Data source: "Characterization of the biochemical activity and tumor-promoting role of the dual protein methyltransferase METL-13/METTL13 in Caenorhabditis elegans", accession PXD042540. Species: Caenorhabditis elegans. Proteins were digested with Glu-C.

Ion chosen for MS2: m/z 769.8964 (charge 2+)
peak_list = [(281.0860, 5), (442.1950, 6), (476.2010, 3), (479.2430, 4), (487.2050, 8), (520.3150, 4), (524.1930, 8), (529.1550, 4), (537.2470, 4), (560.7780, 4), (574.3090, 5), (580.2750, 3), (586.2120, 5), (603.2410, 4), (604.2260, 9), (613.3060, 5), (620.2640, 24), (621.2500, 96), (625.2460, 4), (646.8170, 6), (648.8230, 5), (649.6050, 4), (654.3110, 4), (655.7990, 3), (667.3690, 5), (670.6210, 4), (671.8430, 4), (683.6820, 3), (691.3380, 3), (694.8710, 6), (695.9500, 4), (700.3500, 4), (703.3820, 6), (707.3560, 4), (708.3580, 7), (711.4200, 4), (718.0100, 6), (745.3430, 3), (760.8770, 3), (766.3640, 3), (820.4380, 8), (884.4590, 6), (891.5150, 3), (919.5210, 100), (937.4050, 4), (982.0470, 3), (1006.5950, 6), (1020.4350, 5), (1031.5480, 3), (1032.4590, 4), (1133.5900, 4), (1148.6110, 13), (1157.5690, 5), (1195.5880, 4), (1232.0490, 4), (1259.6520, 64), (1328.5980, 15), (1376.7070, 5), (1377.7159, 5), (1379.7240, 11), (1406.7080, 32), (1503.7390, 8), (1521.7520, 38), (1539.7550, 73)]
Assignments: 620.2640 y5, 520.3150 b5, 820.4380 b8 +WGG, 919.5210 b9 +V, 1259.6520 b12 +PNE, 1406.7080 b13 +F, 603.2410 y5-NH3, 694.8710 b13-H2O(2+), 891.5150 a9, 760.8770 precursor-H2O(2+)
Possible peptides:
1. VIGIHWGGVPNEFN (more likely than not, 65%)
2. something unlisted (less likely, 35%)